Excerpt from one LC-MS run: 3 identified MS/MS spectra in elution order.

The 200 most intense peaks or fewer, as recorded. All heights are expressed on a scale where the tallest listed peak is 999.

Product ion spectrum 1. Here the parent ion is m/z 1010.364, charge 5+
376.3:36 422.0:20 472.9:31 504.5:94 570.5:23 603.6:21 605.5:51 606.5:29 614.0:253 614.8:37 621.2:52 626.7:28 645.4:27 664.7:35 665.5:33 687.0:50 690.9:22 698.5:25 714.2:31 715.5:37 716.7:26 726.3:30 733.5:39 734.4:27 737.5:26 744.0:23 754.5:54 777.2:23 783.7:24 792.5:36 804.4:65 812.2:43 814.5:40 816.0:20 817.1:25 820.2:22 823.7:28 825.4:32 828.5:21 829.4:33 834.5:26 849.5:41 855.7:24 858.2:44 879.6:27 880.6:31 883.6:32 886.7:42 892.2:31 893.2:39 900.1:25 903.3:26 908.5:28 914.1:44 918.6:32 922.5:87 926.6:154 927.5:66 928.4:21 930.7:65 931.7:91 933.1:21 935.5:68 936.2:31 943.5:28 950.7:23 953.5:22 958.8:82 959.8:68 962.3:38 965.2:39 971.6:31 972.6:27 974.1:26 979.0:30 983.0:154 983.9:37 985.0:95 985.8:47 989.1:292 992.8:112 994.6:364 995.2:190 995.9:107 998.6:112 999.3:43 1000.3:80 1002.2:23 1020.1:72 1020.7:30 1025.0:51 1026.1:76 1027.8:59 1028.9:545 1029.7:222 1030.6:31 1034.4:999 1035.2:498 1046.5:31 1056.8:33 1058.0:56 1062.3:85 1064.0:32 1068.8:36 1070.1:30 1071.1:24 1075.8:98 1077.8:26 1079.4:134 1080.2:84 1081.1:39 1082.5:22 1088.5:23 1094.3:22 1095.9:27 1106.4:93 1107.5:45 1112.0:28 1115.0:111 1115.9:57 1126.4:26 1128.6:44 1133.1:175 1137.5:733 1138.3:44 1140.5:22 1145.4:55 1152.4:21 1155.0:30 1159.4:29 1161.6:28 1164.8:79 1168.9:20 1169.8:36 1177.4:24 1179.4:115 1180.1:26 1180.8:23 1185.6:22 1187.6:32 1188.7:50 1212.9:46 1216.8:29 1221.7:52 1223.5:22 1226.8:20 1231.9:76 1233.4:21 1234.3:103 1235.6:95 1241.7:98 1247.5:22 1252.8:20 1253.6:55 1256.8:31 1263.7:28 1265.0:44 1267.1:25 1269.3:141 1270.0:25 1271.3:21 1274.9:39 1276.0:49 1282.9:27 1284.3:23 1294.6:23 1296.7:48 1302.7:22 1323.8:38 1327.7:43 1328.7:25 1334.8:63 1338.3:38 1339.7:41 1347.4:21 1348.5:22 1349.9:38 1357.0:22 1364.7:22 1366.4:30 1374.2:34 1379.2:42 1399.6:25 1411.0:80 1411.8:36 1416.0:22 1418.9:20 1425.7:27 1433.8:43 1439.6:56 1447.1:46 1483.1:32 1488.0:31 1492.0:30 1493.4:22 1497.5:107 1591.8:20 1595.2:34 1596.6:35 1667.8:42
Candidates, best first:
#1 [TMT6plex]-DGVLTLANNVTPAK[TMT6plex]DVPPLSETEATPVPIK[TMT6plex]DMEIAQTQK[TMT6plex], high
PTMs: a TMT 6/10/11-plex tag on the N-terminus, a TMT 6/10/11-plex tag on K14, a TMT 6/10/11-plex tag on K30 and a TMT 6/10/11-plex tag on K39
Organism: Homo sapiens
Peak annotations: 376.3 y1; 504.5 y2; 614.0 b10 2+; 733.5 y4; 828.5 b6; 985.0 b15 2+; 994.6 y23 3+; 1028.9 y14 2+; 1034.4 b16 2+; 1046.5 y7; 1079.4 y15 2+; 1115.0 y16 2+; 1327.7 b11; 1328.7 b11 M+1; 1411.0 b23 2+

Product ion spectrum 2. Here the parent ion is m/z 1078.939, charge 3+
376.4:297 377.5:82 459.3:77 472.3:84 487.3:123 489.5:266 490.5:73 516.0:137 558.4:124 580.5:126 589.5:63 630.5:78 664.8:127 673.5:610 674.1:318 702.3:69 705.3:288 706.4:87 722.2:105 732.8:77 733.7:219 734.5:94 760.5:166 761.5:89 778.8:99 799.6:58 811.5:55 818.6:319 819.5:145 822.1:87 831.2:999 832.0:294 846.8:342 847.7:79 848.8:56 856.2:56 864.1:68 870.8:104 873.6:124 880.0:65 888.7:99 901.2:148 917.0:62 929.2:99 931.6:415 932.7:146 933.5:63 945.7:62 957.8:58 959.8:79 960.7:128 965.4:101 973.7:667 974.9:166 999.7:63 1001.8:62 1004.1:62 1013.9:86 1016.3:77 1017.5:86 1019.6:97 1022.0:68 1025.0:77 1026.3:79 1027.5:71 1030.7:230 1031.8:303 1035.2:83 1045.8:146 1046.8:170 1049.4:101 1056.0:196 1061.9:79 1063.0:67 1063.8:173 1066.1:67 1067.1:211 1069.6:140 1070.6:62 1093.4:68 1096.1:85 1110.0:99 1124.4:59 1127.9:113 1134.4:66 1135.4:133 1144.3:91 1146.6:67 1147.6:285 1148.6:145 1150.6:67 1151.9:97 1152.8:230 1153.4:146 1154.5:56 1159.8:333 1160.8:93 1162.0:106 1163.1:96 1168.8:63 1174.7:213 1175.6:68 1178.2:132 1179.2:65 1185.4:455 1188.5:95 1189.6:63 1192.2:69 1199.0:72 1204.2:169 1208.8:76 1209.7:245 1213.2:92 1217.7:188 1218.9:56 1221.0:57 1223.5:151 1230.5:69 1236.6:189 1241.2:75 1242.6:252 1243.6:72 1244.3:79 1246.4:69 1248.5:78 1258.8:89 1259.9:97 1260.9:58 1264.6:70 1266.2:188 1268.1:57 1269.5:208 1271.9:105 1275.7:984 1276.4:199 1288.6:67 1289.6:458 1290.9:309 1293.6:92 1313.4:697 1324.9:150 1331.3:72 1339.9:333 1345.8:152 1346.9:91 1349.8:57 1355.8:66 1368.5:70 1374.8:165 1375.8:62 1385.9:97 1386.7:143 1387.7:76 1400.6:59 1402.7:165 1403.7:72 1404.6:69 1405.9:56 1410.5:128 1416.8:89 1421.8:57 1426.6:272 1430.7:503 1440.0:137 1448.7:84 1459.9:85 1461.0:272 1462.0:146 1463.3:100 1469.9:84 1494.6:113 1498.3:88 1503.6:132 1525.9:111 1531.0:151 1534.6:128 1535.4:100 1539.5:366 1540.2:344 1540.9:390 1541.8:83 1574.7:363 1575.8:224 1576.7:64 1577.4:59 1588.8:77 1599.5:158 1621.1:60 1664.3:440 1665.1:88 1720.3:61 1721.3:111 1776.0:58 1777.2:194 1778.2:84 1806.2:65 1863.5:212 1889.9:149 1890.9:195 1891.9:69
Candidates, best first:
#1 [TMT6plex]-QEAFLLNEDLGDSLDSVEALLK[TMT6plex]K[TMT6plex], high
PTMs: a TMT 6/10/11-plex tag on the N-terminus, a TMT 6/10/11-plex tag on K22 and a TMT 6/10/11-plex tag on K23
Organism: Homo sapiens
Peak annotations: 376.4 y1; 377.5 y1 M+1; 459.3 a2; 487.3 b2; 516.0 y5 2+; 558.4 b3; 673.5 y8 2+; 705.3 b4; 706.4 b4 M+1; 733.7 y2; 734.5 y2 M+1; 818.6 b5; 819.5 b5 M+1; 831.2 y11 2+; 846.8 y3; 847.7 y3 M+1; 888.7 y12 2+; 931.6 b6; 932.7 b6 M+1; 959.8 y4; 973.7 y14 2+; 1030.7 y5; 1045.8 b7; 1152.8 y17 2+; 1159.8 y6; 1160.8 y6 M+1; 1174.7 b8; 1175.6 b8 M+1; 1258.8 y7; 1289.6 b9; 1345.8 y8; 1346.9 y8 M+1; 1374.8 y21 2+ or a10; 1402.7 b10; 1403.7 b10 M+1; 1430.7 b22 2+; 1459.9 b11; 1461.0 y9; 1462.0 y9 M+1; 1574.7 b12; 1575.8 b12 M+1; 1776.0 y12; 1889.9 b15; 1890.9 b15 M+1

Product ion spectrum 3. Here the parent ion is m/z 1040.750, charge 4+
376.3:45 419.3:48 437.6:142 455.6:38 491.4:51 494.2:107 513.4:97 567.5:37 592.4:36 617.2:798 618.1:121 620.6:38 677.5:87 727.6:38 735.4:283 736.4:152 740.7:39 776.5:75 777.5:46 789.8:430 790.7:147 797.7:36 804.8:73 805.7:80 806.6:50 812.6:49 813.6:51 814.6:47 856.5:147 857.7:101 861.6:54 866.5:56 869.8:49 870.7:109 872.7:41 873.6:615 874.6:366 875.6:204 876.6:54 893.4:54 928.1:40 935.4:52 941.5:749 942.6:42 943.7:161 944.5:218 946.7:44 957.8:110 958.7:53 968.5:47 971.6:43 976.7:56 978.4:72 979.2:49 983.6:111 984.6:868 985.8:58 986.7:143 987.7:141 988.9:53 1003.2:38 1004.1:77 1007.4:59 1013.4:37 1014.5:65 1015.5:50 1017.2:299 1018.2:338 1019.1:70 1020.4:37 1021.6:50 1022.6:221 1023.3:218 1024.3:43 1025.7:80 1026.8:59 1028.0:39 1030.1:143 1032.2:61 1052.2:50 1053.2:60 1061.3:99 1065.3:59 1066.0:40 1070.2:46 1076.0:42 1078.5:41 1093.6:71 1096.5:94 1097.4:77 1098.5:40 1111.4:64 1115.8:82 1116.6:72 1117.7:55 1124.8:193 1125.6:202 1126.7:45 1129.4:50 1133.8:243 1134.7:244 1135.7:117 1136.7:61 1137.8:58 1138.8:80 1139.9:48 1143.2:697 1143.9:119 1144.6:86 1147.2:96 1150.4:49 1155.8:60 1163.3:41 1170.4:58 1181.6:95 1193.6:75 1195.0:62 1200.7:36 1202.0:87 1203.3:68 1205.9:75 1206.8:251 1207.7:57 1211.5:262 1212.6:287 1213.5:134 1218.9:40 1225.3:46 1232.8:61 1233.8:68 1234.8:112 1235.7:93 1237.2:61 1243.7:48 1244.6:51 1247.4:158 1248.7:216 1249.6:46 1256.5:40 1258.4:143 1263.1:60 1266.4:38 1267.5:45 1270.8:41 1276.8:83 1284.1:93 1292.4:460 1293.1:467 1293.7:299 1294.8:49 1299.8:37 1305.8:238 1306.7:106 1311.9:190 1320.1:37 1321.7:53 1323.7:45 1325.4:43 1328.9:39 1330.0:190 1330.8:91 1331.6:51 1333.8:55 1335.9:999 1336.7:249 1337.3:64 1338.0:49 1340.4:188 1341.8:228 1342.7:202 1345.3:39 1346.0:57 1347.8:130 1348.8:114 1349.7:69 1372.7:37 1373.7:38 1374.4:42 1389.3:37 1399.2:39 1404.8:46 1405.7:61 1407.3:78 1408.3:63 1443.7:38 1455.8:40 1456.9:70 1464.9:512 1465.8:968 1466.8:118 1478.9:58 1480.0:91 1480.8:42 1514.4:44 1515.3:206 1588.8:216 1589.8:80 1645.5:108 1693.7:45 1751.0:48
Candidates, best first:
#1 [TMT6plex]-C[Carbamidomethyl]TEDMTEDELREFFSQYGDVMDVFIPK[TMT6plex]PFR, high
PTMs: a TMT 6/10/11-plex tag on the N-terminus, carbamidomethylation on C1 and a TMT 6/10/11-plex tag on K27
Organism: Homo sapiens
Peak annotations: 419.3 y3; 437.6 y5 2+; 491.4 b2; 494.2 y6 2+; 592.4 a3; 617.2 y8 2+; 735.4 b4; 736.4 b4 M+1; 776.5 y4; 777.5 y4 M+1; 789.8 y11 2+; 866.5 b5; 873.6 y5; 874.6 y5 M+1; 943.7 b13 2+; 986.7 y6; 1017.2 b14 2+; 1096.5 b7; 1097.4 b7 M+1; 1115.8 y7-H2O or b16-H2O 2+; 1124.8 b16 2+; 1133.8 y7; 1211.5 b8; 1232.8 y8; 1234.8 b18 2+; 1292.4 b19 2+; 1340.4 b9; 1341.8 b20 2+; 1347.8 y9; 1348.8 y9 M+1; 1464.9 b22 2+; 1478.9 y10

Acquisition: Species sampled: Homo sapiens. Cleaved with trypsin. MS instrument: Orbitrap Fusion Lumos | fragmentation: CID. Expect fragment mass errors of up to 0.5 m/z.